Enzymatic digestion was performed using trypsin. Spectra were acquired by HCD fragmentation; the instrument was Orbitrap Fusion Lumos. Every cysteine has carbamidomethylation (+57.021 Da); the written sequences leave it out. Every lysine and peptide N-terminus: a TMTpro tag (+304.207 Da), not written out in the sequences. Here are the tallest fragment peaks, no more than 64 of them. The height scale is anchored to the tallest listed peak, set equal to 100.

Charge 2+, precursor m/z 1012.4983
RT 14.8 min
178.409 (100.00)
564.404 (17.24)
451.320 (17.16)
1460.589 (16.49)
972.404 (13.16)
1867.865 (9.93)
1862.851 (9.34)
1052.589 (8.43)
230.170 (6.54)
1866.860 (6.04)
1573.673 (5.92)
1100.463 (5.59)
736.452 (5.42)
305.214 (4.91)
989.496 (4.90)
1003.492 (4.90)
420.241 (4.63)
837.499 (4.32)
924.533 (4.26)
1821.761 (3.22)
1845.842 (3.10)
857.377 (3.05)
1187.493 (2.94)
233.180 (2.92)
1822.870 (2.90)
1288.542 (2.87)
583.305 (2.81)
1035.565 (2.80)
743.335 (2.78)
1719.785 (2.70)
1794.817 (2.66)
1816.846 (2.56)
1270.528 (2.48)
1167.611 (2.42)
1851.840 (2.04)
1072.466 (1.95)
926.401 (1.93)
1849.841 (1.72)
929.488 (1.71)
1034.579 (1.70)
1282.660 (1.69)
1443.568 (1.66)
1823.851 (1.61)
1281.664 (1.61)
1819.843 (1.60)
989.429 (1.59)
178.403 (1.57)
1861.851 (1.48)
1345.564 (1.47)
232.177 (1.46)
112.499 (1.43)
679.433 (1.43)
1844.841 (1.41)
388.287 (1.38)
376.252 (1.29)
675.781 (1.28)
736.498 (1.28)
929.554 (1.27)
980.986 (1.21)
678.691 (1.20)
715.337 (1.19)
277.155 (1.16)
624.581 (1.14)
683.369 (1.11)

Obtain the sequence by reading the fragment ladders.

Neutral precursor mass: 2022.982 Da, from m/z 1012.4983 at charge 2+.

The y ladder begins at 19.018 (water plus a proton) and is read from the C-terminus:
y1 451.320: +432.302 = K(+304.21)
y2 564.404: +113.084 = L/I
y3 679.433: +115.029 = D
y4 736.452: +57.019 = G
y5 837.499: +101.047 = T
y6 924.533: +87.034 = S
y7 1052.589: +128.056 = Q
y8 1167.611: +115.022 = D
y9 1281.664: +114.053 = N
What remains between the final y ion and the whole peptide (MH+)? 742.33 = a gap of unknown composition

b ladder as read from the N-terminus, with a proton (1.007) as the base:
b1 420.241: +419.234 = a mass that would fit D, after taking off the terminal +304.21
b2 583.305: +163.064 = Y
b3 743.335: +160.030 = C(+57.02)
b4 857.377: +114.042 = N
b5 972.404: +115.027 = D
b6 1100.463: +128.059 = Q
b7 1187.493: +87.030 = S
b8 1288.542: +101.049 = T
b9 1345.564: +57.022 = G
b10 1460.589: +115.025 = D
b11 1573.673: +113.084 = L/I
Step from the last b ion to MH+ less water: 432.31 = K(+304.21)

These steps get as far as [gap 419.234]YCNDQSTGDLK, leaving the gaps open. I and L are not distinguished.

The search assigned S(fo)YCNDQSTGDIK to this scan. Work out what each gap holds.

419.234 Da is (tmtpro)-S(fo), whose residues add up to 419.234.
The whole peptide comes to 2022.981 Da, against 2022.982 measured.

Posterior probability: 0.90
Marked peaks: tag ion at 305.214, b1 at 420.241, y1 at 451.320, y2 at 564.404, b2 at 583.305, y3 at 679.433, a3 at 715.337, y4 at 736.452, b3 at 743.335, y5 at 837.499, b4 at 857.377, y6 at 924.533, b5 at 972.404, parent-H2O++ at 1003.492, y7-H2O at 1034.579, y7-NH3 at 1035.565, y7 at 1052.589, a6 at 1072.466, b6 at 1100.463, y8 at 1167.611, b7 at 1187.493, b8-H2O at 1270.528, y9 at 1281.664, y9 M+1 at 1282.660, b8 at 1288.542, b9 at 1345.564, b10-NH3 at 1443.568, b10 at 1460.589, b11 at 1573.673